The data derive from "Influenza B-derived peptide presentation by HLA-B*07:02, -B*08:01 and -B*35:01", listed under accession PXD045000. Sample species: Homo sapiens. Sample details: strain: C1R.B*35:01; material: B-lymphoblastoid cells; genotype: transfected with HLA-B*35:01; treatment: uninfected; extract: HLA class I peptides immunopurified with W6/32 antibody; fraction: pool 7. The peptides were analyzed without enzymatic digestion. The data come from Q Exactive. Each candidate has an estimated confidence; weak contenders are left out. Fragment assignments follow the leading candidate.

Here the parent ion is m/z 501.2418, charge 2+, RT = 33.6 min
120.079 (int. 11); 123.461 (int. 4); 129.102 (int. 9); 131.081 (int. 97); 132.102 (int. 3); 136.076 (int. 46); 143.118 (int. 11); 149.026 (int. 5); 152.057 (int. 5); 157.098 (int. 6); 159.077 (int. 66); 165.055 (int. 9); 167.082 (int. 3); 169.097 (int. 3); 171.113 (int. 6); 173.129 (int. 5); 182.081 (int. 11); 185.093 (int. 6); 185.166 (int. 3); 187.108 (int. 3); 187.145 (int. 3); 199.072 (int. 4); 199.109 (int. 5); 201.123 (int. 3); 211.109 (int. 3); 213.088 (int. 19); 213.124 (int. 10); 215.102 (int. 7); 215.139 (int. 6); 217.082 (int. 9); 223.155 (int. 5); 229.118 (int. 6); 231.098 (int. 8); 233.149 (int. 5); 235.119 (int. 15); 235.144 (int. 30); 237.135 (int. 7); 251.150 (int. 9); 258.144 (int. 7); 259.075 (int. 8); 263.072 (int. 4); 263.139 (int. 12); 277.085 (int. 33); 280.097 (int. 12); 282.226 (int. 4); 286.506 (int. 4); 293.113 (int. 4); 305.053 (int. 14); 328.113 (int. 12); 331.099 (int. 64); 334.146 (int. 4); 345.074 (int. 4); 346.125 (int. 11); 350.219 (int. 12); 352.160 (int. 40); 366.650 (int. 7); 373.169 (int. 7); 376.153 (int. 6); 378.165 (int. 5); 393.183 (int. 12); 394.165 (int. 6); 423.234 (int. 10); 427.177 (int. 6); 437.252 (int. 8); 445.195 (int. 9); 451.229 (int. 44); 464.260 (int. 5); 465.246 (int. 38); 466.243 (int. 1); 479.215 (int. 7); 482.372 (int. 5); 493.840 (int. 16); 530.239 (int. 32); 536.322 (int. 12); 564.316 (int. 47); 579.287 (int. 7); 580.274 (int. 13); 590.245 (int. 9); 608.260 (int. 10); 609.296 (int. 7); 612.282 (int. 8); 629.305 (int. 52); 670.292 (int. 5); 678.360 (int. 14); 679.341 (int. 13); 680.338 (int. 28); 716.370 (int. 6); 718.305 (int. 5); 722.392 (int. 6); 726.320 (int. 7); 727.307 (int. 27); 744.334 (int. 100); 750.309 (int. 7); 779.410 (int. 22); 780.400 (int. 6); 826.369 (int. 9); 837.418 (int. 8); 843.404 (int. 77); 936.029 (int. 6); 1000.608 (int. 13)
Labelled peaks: 280.097 (y(2) +NM[Oxidation]); 393.183 (y(3) +I); 530.239 (y(4) +H); 629.305 (y(5) +V); 744.334 (y(6) +D); 843.404 (y(7) +V); 159.077 (b(2) +SA); 258.144 (b(3) +V); 373.169 (b(4) +D); 609.296 (b(6) +VH); 722.392 (b(7) +I); 263.072 (y(2)-NH3); 376.153 (y(3)-NH3); 466.243 (y(4)-CH4SO); 612.282 (y(5)-NH3); 680.338 (y(6)-CH4SO); 726.320 (y(6)-H2O); 727.307 (y(6)-NH3); 779.410 (y(7)-CH4SO); 826.369 (y(7)-NH3); 131.081 (a(2)); 350.219 (internal VHI); 352.160 (internal DVH); 451.229 (internal VDVH); 464.260 (internal VHIN); 465.246 (internal DVHI)
Assignment: SAVDVHINM[Oxidation]
Probability: 0.99
PTMs: oxidation on M9
Elemental formula: C41H68N12O15S
Calculated mass: 1000.4648 Da
Precursor error: +4.3 ppm
Matched intensity: 50%
Backbone bonds with an ion: 6 of 8
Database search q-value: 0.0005
From protein: Large proline-rich protein BAG6 (BAG6, P46379)
Position in protein: 145-153
Protein's organism: Homo sapiens
Neutral mass: 1000.469 Da